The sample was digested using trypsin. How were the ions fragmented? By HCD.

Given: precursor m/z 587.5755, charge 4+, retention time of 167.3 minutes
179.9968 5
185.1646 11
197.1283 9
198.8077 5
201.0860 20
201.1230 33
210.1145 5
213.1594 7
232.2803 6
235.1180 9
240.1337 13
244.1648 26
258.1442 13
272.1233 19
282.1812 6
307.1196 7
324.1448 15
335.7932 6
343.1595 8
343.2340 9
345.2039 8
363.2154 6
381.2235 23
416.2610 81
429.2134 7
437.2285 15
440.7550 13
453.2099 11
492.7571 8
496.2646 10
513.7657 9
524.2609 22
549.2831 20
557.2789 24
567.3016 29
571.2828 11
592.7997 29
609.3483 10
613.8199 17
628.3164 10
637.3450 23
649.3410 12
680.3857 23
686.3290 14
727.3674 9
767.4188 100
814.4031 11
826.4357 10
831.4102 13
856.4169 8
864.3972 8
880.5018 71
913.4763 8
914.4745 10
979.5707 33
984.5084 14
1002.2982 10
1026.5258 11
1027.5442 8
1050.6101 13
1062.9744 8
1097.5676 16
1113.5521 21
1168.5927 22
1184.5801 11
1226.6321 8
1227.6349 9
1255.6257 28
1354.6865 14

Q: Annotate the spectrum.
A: 767.4188 y6, 880.5018 y7, 201.1230 b2, 979.5707 y8, 567.3016 y4, 244.1648 y2, 381.2235 y3, 680.3857 y5, 524.2609 internal SLWH, 272.1233 internal GDV, 613.8199 b12²⁺, 437.2285 internal LWH, 1050.6101 y9, 258.1442 b3, 240.1337 b3-H2O, 440.7550 y7²⁺, 649.3410 b13²⁺, 1227.6349 b12 isotope, 343.1595 internal GDVA, 1226.6321 b12, 363.2154 y3-H2O

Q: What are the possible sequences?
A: ISGLIDRGDVAEAAVISLWHPK
Reliability: 99%

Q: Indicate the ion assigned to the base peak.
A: The peak at m/z 767.4188 belongs to y6, i.e. the last 6 residues (SLWHPK), charge 1+.